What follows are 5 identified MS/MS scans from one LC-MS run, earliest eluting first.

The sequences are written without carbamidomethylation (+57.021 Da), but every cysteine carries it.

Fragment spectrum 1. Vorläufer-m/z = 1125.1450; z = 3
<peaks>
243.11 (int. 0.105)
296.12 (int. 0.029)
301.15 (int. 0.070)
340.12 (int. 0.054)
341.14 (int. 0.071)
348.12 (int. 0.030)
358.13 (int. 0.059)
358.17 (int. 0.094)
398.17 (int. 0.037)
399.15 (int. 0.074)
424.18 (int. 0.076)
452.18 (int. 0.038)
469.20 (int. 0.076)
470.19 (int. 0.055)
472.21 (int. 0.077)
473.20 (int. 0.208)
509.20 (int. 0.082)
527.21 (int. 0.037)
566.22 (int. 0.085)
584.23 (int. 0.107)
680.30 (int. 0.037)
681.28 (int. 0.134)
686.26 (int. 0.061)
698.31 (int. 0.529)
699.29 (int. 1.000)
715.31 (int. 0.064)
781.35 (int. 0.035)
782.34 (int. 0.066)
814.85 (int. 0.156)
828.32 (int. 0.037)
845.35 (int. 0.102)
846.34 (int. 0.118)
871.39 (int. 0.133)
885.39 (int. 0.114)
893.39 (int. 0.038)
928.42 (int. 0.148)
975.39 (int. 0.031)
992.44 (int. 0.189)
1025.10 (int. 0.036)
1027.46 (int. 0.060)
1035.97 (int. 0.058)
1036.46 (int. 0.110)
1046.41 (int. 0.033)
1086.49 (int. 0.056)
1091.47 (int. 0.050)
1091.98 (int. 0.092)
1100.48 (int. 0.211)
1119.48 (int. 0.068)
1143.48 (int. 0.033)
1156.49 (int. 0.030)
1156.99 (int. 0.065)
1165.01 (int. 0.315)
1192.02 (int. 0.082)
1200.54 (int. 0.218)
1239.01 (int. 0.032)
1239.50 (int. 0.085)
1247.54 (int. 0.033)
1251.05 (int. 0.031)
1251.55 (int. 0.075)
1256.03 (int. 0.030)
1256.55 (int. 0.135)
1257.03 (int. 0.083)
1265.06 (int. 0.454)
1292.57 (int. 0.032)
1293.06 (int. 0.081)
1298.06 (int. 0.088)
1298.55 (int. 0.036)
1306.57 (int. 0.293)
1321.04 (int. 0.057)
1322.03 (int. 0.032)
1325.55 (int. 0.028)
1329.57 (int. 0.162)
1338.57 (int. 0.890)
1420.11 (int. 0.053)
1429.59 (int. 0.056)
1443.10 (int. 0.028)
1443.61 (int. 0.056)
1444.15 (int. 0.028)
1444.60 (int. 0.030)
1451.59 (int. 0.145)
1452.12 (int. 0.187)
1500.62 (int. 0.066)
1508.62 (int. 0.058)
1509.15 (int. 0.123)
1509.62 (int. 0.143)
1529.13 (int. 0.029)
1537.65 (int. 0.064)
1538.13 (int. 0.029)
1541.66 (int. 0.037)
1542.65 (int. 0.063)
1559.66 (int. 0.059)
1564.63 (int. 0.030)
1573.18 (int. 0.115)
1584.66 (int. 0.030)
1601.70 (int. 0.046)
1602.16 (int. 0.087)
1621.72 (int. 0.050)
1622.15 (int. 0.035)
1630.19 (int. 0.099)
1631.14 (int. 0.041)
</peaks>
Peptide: KAPESQEDEEERAELNQSEEAEM(ox)PENGAGGP
Conf.: 99%
Competing matches: n/a
Formula: C134H209N39O61S
Share of listed intensity explained: 55%
Protein: Advanced glycosylation end product-specific receptor (Ager, Q62151)
Protein positions: 372-402
Annotated peaks:
int NQ 243.11
y4 301.15
int PEN 341.14
int AEM(ox) 348.12
y5 358.17
int PENG 398.17
int PENGA 469.20
y6 472.21
y7-NH3 584.23
y8-H2O 680.30
y8-NH3 681.28
int PESQED 686.26
y8 698.31
y9-CH4SO 781.35
b14 2+ 814.85
y9-NH3 828.32
y9 845.35
b15 2+ 871.39
b8 885.39
b16 2+ 928.42
b17 2+ 992.44
b18-NH3 2+ 1027.46
b18 2+ 1035.97
b18 2+ M+1 1036.46
b19-H2O 2+ 1091.47
b19-NH3 2+ 1091.98
b19 2+ 1100.48
precursor-NH3 3+ 1119.48
b10 1143.48
b20-NH3 2+ 1156.49
b20-NH3 2+ M+1 1156.99
b20 2+ 1165.01
b21-NH3 2+ 1192.02
b21 2+ 1200.54
b22-H2O 2+ 1256.03
b22-NH3 2+ 1256.55
b22 2+ 1265.06
b23-H2O 2+ 1329.57
b23 2+ 1338.57
b25-NH3 2+ 1443.10
b25-NH3 2+ M+1 1443.61
b25 2+ 1451.59
b26 2+ 1508.62

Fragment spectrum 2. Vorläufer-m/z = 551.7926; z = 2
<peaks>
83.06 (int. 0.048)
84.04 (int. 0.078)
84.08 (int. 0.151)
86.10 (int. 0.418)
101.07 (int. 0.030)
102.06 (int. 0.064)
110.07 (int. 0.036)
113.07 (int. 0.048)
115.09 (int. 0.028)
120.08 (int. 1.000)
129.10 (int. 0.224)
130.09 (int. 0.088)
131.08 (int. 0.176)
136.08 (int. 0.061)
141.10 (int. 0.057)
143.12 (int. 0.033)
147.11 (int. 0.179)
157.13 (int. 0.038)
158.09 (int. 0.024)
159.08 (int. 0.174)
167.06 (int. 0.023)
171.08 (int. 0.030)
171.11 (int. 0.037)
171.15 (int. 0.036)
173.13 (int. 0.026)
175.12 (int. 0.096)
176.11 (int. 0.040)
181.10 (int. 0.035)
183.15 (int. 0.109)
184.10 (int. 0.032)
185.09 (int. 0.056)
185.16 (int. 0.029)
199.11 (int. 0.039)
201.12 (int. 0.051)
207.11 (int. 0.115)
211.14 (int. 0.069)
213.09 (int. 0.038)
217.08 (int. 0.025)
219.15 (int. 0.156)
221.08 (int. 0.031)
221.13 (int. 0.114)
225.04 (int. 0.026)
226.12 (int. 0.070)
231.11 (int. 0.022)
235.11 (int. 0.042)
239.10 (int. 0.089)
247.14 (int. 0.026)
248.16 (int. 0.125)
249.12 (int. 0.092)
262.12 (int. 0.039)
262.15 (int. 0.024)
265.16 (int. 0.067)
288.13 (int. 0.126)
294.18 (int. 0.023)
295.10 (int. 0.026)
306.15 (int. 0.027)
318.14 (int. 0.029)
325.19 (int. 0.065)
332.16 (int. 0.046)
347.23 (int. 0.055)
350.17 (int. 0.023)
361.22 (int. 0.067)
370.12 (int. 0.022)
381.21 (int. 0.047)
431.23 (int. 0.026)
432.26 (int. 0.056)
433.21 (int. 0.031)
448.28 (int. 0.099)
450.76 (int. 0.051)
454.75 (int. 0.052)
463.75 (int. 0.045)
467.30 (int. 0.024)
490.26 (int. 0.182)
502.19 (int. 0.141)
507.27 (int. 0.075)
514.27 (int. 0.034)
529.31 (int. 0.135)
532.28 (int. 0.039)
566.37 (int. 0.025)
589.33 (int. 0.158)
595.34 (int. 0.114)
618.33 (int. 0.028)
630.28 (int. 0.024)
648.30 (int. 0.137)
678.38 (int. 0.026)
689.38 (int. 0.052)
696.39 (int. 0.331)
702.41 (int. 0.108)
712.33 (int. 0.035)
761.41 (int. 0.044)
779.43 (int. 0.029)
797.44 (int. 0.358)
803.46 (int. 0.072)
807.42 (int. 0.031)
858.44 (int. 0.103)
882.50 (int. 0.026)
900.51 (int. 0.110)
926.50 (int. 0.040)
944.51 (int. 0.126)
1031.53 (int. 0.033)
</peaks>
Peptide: ASFTTFTVTK
Conf.: 99%
Competing matches: n/a
Formula: C51H79N11O16
Share of listed intensity explained: 44%
Annotated peaks:
immonium K-NH3 84.08
immonium F 120.08
y1-H2O 129.10
y1-NH3 130.09
a2 131.08
y1 147.11
b2 159.08
y2 248.16
b3-H2O 288.13
b3 306.15
int FTT-H2O 332.16
y3 347.23
int FTT 350.17
y4 448.28
y8-H2O 2+ 463.75
y9-H2O 2+ 507.27
y5 595.34
y6-H2O 678.38
y6 696.39
y7-H2O 779.43
y7 797.44
y8-H2O 926.50
y8 944.51

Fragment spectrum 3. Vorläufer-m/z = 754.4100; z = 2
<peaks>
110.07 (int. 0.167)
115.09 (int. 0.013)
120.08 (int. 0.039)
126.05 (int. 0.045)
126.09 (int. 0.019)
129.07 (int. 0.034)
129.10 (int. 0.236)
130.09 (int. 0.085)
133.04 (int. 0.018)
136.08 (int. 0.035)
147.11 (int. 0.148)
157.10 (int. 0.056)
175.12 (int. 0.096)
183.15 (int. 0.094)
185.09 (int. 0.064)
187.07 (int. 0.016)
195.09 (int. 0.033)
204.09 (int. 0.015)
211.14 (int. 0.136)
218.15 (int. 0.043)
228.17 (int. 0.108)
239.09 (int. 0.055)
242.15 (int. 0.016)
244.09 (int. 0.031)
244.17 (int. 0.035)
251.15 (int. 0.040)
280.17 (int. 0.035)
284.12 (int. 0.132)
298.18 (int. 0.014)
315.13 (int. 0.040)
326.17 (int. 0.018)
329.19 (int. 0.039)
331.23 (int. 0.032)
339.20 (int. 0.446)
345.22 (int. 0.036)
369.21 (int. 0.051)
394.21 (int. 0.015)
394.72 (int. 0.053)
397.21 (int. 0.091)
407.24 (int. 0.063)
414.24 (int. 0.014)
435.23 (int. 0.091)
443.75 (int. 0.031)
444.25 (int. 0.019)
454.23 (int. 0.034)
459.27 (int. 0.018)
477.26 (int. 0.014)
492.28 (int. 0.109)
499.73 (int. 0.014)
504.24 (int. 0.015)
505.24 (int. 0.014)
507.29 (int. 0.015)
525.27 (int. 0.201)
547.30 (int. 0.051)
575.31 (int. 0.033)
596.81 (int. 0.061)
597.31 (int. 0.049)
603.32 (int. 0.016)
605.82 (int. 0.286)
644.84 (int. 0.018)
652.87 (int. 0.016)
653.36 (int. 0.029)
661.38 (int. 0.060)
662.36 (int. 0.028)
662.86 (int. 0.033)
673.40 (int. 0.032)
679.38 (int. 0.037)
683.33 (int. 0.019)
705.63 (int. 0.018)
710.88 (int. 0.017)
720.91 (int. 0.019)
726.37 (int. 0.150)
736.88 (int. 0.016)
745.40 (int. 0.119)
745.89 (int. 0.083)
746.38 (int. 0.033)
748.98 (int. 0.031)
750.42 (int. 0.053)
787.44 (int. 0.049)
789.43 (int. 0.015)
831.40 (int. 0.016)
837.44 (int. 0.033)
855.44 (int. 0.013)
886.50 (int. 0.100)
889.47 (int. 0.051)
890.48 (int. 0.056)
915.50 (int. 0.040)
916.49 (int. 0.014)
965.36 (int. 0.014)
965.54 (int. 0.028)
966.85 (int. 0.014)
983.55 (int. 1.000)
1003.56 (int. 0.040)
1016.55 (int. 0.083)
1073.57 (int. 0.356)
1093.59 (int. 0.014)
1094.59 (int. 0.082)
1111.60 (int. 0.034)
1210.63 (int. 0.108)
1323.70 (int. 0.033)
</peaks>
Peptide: ADPLQPPQALTAASK
Conf.: 98%
Competing matches: n/a
Formula: C66H110N18O22
Share of listed intensity explained: 49%
Annotated peaks:
y1-H2O 129.10
y1-NH3 130.09
y1 147.11
b2 187.07
b3 284.12
int DPL 326.17
int PLQ 339.20
a4 369.21
int PPQA 394.21
b4 397.21
int QALT 414.24
y9-NH3 2+ 435.23
y9 2+ 443.75
int DPLQ 454.23
y5 477.26
y10 2+ 492.28
int PPQAL 507.29
b5 525.27
y11-H2O 2+ 547.30
y13-NH3 2+ 652.87
y7 661.38
precursor-H2O 2+ 745.40
precursor-NH3 2+ 745.89
y9 886.50
y10-H2O 965.54
y10 983.55
y11-H2O 1093.59
y11-NH3 1094.59
y11 1111.60

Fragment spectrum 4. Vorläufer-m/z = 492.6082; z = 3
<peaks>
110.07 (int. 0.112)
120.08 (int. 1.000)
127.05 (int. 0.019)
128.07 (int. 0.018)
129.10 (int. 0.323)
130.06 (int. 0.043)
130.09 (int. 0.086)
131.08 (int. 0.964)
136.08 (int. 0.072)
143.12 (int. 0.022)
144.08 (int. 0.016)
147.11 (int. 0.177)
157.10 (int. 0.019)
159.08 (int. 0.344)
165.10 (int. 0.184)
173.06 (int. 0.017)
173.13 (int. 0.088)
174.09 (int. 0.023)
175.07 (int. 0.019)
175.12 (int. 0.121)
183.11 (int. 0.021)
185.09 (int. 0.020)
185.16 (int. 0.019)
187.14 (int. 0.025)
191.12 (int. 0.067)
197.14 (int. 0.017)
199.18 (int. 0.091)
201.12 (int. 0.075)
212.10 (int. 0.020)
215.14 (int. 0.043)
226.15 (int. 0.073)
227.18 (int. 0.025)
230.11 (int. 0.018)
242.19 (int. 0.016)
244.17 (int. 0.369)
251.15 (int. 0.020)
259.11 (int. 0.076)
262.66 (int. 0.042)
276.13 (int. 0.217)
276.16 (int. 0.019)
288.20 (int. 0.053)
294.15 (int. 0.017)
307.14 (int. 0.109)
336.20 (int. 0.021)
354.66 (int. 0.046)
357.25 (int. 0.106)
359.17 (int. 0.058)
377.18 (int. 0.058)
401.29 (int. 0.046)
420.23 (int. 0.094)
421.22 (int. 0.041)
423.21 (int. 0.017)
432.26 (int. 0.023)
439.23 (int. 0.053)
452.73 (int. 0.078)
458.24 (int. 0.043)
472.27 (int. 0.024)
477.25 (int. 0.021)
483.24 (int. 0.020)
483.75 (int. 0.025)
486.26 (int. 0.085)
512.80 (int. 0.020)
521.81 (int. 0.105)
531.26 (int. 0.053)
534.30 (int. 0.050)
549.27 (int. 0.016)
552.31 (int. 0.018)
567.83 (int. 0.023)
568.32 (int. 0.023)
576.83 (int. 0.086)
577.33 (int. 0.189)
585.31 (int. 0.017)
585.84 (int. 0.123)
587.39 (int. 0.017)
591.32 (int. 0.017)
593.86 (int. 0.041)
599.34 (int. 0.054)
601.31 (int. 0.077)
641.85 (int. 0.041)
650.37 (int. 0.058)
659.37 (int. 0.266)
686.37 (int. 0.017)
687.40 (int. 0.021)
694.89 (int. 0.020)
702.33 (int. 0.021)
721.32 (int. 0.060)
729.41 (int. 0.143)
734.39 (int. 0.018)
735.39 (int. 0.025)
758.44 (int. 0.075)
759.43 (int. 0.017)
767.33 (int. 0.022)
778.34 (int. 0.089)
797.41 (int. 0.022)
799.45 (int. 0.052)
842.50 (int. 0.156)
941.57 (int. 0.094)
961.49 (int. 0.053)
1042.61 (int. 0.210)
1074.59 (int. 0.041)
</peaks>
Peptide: SAFQTVIKEDLPK
Conf.: 99%
Competing matches: n/a
Formula: C67H110N16O21
Share of listed intensity explained: 67%
Protein: Laminin subunit alpha-3 (Lama3, Q61789)
Protein positions: 2199-2211
Annotated peaks:
immonium F 120.08
y1-H2O 129.10
y1-NH3 130.09
a2 131.08
y1 147.11
b2 159.08
int TV-CO 173.13
int TV-H2O 183.11
int TV 201.12
int QT-H2O 212.10
y2-H2O 226.15
int QT 230.11
int IK 242.19
y2 244.17
int FQ 276.13
y3 357.25
int FQT-H2O 359.17
int FQT 377.18
y4 472.27
int IKED 486.26
y9-H2O 2+ 512.80
y9 2+ 521.81
y10-H2O 2+ 576.83
y10-NH3 2+ 577.33
y10 2+ 585.84
y5 601.31
y11-H2O 2+ 650.37
y11 2+ 659.37
y12 2+ 694.89
y6 729.41
y7 842.50
y8 941.57
y9 1042.61

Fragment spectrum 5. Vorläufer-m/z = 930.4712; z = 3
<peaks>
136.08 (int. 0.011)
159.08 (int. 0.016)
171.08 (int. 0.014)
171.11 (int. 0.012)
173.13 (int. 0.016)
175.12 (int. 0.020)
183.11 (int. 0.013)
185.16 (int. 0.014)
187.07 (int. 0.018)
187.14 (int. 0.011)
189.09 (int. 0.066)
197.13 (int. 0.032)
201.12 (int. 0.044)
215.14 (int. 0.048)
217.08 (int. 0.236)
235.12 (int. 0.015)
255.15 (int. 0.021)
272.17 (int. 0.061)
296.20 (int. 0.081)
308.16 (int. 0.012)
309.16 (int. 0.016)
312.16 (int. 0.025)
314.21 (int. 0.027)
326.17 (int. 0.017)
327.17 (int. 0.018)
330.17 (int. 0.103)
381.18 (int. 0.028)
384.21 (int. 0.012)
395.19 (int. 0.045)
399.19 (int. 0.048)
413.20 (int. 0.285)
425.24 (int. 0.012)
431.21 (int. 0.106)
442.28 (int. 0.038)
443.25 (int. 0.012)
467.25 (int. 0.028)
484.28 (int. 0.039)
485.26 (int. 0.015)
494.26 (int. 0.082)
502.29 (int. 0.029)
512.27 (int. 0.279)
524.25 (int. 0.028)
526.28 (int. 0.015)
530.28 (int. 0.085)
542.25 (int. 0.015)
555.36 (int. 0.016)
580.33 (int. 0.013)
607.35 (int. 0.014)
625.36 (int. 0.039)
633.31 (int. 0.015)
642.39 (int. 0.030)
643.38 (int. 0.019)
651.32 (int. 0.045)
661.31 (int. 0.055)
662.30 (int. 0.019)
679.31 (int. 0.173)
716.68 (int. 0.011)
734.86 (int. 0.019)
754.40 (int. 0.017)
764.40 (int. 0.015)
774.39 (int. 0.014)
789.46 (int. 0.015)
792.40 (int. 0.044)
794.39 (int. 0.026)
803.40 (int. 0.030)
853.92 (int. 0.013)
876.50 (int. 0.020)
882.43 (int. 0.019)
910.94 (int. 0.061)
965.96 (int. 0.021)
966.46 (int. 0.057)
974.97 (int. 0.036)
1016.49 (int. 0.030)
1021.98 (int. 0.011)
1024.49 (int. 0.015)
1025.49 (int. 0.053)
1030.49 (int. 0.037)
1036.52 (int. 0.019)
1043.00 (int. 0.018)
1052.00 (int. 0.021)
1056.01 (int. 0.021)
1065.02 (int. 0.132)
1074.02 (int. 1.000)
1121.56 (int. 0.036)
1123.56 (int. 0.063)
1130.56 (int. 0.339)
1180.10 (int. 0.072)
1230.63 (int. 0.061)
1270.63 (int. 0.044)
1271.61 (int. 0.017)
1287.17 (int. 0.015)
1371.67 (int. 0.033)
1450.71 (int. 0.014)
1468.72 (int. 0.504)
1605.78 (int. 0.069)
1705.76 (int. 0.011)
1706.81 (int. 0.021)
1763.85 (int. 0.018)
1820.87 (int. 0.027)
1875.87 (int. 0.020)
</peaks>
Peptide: SELTVIPTQGGTHPTFSCSFSLGLPR
Conf.: 99%
Competing matches: n/a
Formula: C123H193N33O39S
Share of listed intensity explained: 81%
Protein: Advanced glycosylation end product-specific receptor (Ager, Q62151)
Protein positions: 189-214
Annotated peaks:
int GT 159.08
int LG 171.11
int TV-CO 173.13
y1 175.12
int TV-H2O 183.11
int LT-CO 187.14
a2 189.09
int LT-H2O 197.13
int TV 201.12
int LT 215.14
b2 217.08
int HP 235.12
y2-NH3 255.15
y2 272.17
int LTV-H2O 296.20
int PTQ-H2O 309.16
b3-H2O 312.16
int LTV 314.21
int PTQ 327.17
b3 330.17
b4-H2O 413.20
b4 431.21
y4 442.28
int ELTV 443.25
a5 502.29
b5-H2O 512.27
b5 530.28
int PTQGGT 542.25
y5 555.36
b6-H2O 625.36
y6 642.39
y13 2+ 734.86
y7 789.46
y14-H2O 2+ 794.39
y14 2+ 803.40
y15 2+ 853.92
y8 876.50
y16 2+ 882.43
y17 2+ 910.94
y18-H2O 2+ 965.96
y18-NH3 2+ 966.46
y18 2+ 974.97
y19-H2O 2+ 1016.49
y19 2+ 1025.49
y9 1036.52
y20-H2O 2+ 1065.02
y20 2+ 1074.02
y21-H2O 2+ 1121.56
y10 1123.56
y21 2+ 1130.56
y22 2+ 1180.10
y23 2+ 1230.63
y11 1270.63
y12 1371.67
y13-H2O 1450.71
y13 1468.72
y14 1605.78
y16 1763.85
y17 1820.87

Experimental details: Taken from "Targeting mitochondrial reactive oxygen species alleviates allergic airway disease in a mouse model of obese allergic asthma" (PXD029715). The study's record names Bos taurus and Mus musculus. The study tests whether targeting mitochondrial reactive oxygen species with MitoQuinone alleviates house dust mite induced allergic airway disease in lean (low-fat diet) and obese (high-fat diet) mice. Lung lysates were enriched for cysteine-sulfenylated proteins to profile the airway oxidome across the PBS, HDM and HDM plus MitoQ groups in each diet. Sample details: material: lung tissue; extract: DCP-Bio1 pull-down of cysteine-sulfenylated proteins. The proteins were cleaved with trypsin. The mass spectrometer used for acquisition was Q Exactive Plus.